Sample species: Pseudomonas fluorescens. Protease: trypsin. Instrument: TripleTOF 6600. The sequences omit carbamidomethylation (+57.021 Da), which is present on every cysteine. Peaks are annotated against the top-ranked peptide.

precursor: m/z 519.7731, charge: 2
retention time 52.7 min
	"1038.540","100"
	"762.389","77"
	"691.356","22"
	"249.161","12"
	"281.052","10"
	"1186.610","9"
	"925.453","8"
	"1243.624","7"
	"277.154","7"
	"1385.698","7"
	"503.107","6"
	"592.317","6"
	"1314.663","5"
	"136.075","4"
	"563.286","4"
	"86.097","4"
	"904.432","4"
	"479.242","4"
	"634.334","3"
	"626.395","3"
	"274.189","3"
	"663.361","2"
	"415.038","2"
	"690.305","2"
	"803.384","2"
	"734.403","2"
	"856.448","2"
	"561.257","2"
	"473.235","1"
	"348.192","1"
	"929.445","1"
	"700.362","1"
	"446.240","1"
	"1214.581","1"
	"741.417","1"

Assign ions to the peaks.
563.286 → y4
634.334 → y5 +A
691.356 → y6 +G
762.389 → y7 +A
925.453 → y8 +Y
277.154 → b2 +LY
348.192 → b3 +A
249.161 → a2
1038.540 → prec
86.097 → immonium L/I
136.075 → immonium Y

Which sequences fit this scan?
LYAGATWTR, probability 99%